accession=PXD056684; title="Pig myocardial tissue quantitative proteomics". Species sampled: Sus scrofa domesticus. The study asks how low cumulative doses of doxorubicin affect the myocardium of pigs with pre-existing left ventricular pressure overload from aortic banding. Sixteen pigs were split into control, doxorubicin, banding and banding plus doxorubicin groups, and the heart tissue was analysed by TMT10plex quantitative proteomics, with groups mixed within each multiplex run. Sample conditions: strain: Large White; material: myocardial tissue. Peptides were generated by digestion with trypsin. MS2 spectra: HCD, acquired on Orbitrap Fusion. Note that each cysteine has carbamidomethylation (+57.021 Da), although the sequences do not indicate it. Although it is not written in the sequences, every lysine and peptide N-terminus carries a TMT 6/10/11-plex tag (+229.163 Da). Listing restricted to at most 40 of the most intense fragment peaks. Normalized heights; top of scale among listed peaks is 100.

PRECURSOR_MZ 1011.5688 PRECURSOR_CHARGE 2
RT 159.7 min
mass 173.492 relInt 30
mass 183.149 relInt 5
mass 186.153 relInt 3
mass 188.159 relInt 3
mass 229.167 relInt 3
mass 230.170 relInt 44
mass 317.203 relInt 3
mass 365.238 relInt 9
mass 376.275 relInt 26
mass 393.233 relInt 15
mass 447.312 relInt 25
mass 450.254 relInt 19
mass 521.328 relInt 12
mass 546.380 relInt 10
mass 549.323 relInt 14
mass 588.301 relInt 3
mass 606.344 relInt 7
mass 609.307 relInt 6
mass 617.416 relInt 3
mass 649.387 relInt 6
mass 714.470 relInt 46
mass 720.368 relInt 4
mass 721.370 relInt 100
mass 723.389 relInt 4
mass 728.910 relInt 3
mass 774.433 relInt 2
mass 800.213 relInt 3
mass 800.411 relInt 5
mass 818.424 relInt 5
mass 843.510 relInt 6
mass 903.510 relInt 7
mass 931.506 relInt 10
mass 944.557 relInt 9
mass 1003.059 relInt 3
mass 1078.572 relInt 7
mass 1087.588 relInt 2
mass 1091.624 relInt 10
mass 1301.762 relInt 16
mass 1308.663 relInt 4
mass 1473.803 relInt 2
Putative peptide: YGVGDPIFTEPAVAK (very high)
Modifications: only the fixed ones
Elemental formula: C89[13C]8H150N18[15N]2O26
Mass error: -0.4 ppm
Intensity explained: 85%
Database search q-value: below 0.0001
Neutral mass: 2021.123 Da
Peak assignments: 230.17 tag ion; 365.24 a1; 376.28 y1; 393.23 b1; 447.31 y2; 450.25 b2; 521.33 a3; 546.38 y3; 549.32 b3; 588.30 internal-PIFTE; 606.34 b4; 617.42 y4; 714.47 y5; 721.37 b5; 800.41 b6-H2O; 818.42 b6; 843.51 y6; 903.51 a7; 931.51 b7; 944.56 y7; 1003.06 precursor-NH3^2+; 1078.57 b8; 1091.62 y8; 1301.76 y10; 1308.66 b10; 1473.80 y12